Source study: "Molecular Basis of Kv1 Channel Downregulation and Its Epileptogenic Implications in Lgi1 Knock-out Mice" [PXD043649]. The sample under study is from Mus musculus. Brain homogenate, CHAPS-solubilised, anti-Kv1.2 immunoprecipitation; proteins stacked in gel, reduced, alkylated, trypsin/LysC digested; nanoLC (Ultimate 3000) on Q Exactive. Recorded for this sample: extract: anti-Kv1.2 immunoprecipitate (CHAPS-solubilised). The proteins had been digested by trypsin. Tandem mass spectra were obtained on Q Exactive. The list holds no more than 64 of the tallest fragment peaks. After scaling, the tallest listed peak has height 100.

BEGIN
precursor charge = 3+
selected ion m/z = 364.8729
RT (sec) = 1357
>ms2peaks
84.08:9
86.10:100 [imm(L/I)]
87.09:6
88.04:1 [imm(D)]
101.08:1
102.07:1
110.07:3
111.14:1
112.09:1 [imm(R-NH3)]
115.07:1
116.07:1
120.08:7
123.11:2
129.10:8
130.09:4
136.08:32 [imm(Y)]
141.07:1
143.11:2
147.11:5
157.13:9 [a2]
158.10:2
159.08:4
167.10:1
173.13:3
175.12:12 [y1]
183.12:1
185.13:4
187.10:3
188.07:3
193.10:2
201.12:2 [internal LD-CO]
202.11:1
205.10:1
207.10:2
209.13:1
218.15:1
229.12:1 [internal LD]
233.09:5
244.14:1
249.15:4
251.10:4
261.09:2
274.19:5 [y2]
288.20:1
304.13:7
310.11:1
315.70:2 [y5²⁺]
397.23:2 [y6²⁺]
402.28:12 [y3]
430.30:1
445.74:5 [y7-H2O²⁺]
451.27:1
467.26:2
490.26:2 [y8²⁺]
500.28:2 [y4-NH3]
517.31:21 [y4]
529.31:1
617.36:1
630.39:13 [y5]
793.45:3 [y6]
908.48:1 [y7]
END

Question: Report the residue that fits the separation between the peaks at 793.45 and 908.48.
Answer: A difference of 115.03 is observed; it matches serine (S) with formylation, residue mass 115.03.

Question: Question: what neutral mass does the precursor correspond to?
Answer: Using (m/z − 1.00728) × 3, the mass is 1091.597 Da.

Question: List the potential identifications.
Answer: LAS[+27.9949]YLDKVR
Estimated confidence: 0.85
Other contenders: anything else (confidence 0.15)

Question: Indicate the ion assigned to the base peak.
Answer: The signal at m/z 86.10 is annotated imm(L/I): the immonium ion of leucine or isoleucine.

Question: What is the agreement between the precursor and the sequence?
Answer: Theoretical m/z = 364.8731, thus error = -0.6 ppm.

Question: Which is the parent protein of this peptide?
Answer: Keratin, type I cytoskeletal 15 (Krt15, Q61414), residues 109 to 117 (not unique: other genes encoding it, 7).

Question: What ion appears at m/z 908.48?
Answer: The ion observed at m/z 908.48 is y7. It represents the last 7 residues (SYLDKVR), charge 1+.